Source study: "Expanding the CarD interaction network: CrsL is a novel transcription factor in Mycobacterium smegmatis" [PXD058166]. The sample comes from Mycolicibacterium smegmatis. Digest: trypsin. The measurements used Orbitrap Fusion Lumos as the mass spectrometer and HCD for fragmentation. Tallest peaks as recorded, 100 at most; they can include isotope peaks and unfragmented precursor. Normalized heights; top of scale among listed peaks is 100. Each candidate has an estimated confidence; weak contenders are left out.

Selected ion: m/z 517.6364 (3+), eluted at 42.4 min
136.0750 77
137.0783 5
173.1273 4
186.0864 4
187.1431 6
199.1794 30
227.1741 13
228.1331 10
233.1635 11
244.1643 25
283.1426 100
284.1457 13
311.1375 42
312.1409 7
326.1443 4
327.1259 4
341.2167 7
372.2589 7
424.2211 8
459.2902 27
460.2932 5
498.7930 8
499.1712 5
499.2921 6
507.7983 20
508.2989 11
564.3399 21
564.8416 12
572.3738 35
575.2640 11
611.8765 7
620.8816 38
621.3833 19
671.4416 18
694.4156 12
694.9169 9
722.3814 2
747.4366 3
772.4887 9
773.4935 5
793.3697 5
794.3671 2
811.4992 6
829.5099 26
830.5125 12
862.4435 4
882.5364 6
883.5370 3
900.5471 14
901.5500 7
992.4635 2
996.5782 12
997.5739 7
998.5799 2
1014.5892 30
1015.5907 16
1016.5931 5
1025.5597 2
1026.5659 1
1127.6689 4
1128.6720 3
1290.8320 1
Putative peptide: YFIINAGTVLSKPK (confidence 99%)
Modifications: none | Error: +0.4 ppm | Intensity explained: 93% | Protein's organism: Mycolicibacterium smegmatis | Measured neutral mass: 1549.887 Da
Explained peaks: 136.0750 = Imm-Y | 137.0783 = Imm-Y isotope | 186.0864 = int. NA | 199.1794 = int. II-CO | 227.1741 = int. II | 228.1331 = int. IN | 244.1643 = y_2 | 283.1426 = a_2 | 284.1457 = a_2 isotope | 311.1375 = b_2 | 312.1409 = b_2 isotope | 341.2167 = int. IIN | 372.2589 = y_3 | 424.2211 = b_3 | 459.2902 = y_4 | 460.2932 = y_4 isotope | 498.7930 = y_10-H2O^2+ | 499.2921 = y_10-H2O^2+ isotope | 507.7983 = y_10^2+ | 508.2989 = y_10^2+ isotope | 564.3399 = y_11^2+ | 564.8416 = y_11^2+ isotope | 572.3738 = y_5 | 611.8765 = y_12-H2O^2+ | 620.8816 = y_12^2+ | 621.3833 = y_12^2+ isotope | 671.4416 = y_6 | 694.4156 = y_13^2+ | 694.9169 = y_13^2+ isotope | 722.3814 = b_6 | 772.4887 = y_7 | 773.4935 = y_7 isotope | 811.4992 = y_8-H2O | 829.5099 = y_8 | 830.5125 = y_8 isotope | 862.4435 = b_8-H2O | 882.5364 = y_9-H2O | 883.5370 = y_9-H2O isotope | 900.5471 = y_9 | 901.5500 = y_9 isotope | 996.5782 = y_10-H2O | 997.5739 = y_10-H2O isotope | 998.5799 = y_10-H2O 2nd isotope | 1014.5892 = y_10 | 1015.5907 = y_10 isotope | 1016.5931 = y_10 2nd isotope | 1127.6689 = y_11 | 1128.6720 = y_11 isotope